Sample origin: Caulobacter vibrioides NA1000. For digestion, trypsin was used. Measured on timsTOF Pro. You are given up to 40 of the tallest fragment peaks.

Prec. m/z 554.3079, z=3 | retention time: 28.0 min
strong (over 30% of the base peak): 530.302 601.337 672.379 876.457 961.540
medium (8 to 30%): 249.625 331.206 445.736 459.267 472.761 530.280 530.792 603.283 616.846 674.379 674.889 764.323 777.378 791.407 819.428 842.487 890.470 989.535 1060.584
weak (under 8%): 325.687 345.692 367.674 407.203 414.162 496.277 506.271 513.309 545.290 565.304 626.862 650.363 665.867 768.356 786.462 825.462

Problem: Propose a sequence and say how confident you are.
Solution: VVDPHTAVGLAAAQGVR [99%]

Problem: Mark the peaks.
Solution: 601.34 y6, 530.30 y5, 672.38 y7, 961.54 a10, 876.46 b9, 459.27 y4, 1060.58 b11, 674.38 y14++, 842.49 y9, 989.54 b10, 331.21 y3, 616.85 y13-H2O++, 530.79 b11++, 530.28 b5-H2O, 819.43 b8, 407.20 internal PHTA, 665.87 b14++, 506.27 internal PHTAV, 825.46 y9-NH3

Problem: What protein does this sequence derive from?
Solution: Threonine synthase (CCNA_03510, A0A0H3CCG0), residues 382 to 398.

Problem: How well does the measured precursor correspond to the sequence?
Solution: The theoretical value, m/z 554.3092, yields a relative error of -2.3 ppm.

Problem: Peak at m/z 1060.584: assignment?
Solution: The peak at m/z 1060.584 belongs to b11, i.e. the first 11 residues (VVDPHTAVGLA), charge 1+.